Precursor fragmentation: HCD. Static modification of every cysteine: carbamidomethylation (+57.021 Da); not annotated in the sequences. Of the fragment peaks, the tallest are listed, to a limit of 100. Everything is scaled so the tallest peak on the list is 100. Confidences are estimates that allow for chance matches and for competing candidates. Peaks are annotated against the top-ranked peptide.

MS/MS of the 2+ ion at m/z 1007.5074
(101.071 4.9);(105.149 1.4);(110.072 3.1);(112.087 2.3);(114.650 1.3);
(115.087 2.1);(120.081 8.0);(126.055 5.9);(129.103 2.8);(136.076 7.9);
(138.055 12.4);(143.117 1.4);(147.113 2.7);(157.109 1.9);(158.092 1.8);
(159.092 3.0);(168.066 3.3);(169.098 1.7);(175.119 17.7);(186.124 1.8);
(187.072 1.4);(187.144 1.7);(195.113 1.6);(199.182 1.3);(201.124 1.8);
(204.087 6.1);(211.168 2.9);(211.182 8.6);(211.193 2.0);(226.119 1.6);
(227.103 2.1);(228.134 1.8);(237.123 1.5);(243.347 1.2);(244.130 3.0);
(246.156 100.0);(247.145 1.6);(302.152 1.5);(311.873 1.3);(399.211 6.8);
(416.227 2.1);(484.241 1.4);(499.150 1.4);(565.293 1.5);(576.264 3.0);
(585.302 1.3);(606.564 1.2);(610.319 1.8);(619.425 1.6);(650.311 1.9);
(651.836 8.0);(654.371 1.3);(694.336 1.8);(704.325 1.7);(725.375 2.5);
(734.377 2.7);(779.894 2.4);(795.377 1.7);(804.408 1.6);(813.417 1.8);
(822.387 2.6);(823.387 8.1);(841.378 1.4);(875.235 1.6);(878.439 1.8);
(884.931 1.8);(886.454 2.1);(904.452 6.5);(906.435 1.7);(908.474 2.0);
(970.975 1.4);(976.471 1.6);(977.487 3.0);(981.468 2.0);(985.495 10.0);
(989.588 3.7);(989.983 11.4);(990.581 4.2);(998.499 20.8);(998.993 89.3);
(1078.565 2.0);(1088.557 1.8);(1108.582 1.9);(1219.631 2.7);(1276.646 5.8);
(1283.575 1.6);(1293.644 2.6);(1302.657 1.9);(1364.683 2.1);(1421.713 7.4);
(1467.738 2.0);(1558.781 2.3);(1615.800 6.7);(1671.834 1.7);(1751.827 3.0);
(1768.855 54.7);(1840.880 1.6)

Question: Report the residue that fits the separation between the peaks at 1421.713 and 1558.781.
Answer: The gap equals 137.068 and corresponds to histidine (H), which has a residue mass of 137.059.

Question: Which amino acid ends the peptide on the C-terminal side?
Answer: Arginine [R].

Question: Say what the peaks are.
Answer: y1 +R 175.119, y2 +A 246.156, y5 +FWD 694.336, y6 +T 795.377, y9 +SIL 1108.582, y14 1421.713, y15 +H 1558.781, y15 2+ 779.894, y16 +G 1615.800, y17 2+ +R 886.454, b3 +NQR 399.211, b6 +GHG 650.311, b10 906.435, b13 +SIL 1219.631, b13 2+ 610.319, b15 +TF 1467.738, b15 2+ 734.377, b17 +WD 1768.855, b17 2+ 884.931, y1-H2O 157.109, y1-NH3 158.092, y12-NH3 1276.646, b5-NH3 576.264, b7-NH3 704.325, b14-H2O 1302.657, b14-H2O 2+ 651.836, b15-H2O 2+ 725.375, b17-NH3 1751.827, a10 878.439, precursor-H2O 2+ 998.499, precursor-NH3 2+ 998.993, int. DA 187.072, int. SI 201.124, imm(Q) 101.071, imm(H) 110.072, imm(R-NH3) 112.087, imm(F) 120.081, imm(W) 159.092

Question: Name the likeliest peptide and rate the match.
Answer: NQRGHGAGGASILTFWDAR
Confidence: 0.99